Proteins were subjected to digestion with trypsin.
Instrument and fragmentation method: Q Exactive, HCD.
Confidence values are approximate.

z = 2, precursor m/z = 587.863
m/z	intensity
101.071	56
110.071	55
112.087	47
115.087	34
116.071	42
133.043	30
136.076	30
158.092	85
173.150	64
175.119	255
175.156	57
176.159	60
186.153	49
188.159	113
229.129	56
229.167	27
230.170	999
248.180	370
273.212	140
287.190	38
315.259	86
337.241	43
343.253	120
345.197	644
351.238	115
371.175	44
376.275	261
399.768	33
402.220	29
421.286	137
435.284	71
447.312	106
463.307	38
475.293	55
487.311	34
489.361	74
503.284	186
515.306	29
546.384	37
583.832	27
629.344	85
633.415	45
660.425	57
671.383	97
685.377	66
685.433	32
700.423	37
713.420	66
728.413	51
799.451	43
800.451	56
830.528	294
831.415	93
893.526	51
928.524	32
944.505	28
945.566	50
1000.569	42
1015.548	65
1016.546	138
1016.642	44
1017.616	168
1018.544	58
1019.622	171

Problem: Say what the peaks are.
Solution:
mz,ion
376.275,y1 +K[TMT6plex]
447.312,y2 +A
546.384,y3 +V
660.425,y4 +N
830.528,y6 +GL
345.197,b1 +[TMT6plex]-N[Deamidated]
402.220,b2 +G
515.306,b3 +L
629.344,b4 +N
728.413,b5 +V
799.451,b6 +A
487.311,a3
700.423,a5
230.170,tag ion

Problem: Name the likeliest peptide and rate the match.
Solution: [TMT6plex]-N[Deamidated]GLNVAK[TMT6plex]
Chance of being right: 0.99
Alternative assignments: none found

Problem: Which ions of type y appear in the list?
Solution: y1, y2, y3, y4 and y6.